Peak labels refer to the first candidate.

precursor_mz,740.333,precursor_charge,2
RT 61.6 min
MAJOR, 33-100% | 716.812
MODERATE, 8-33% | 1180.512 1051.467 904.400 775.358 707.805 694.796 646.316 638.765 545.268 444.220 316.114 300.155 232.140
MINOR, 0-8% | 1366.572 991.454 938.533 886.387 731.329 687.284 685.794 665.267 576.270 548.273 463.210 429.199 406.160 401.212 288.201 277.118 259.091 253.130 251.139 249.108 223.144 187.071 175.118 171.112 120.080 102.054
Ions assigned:
175.118 y1
232.140 y2
444.220 y4
545.268 y5
646.316 y6
775.358 y7
904.400 y8
1051.467 y9
1180.512 y10
1366.572 y12
171.112 b2
300.155 b3
429.199 b4
576.270 b5
886.387 y8-H2O
548.273 a5
731.329 precursor-H2O^2
187.071 int. GE
259.091 int. EE
277.118 int. EF
316.114 int. GEE
406.160 int. EEF
102.054 imm. E
120.080 imm. F
Matches:
1. LGEEFEETTPDGR (0.99)
Cleavages seen: 11 of 12 | From protein: FABP domain-containing protein (HPBE_LOCUS22196, A0A3P8BXV7) | Position in protein: 65-77

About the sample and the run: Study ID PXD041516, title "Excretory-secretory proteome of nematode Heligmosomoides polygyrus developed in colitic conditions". This sample is of Heligmosomoides polygyrus bakeri origin. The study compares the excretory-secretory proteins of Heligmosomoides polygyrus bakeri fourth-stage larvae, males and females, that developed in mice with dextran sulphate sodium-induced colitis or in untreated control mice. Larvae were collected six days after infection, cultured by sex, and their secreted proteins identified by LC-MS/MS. The proteins were cleaved with trypsin. Spectra from LTQ Orbitrap Elite.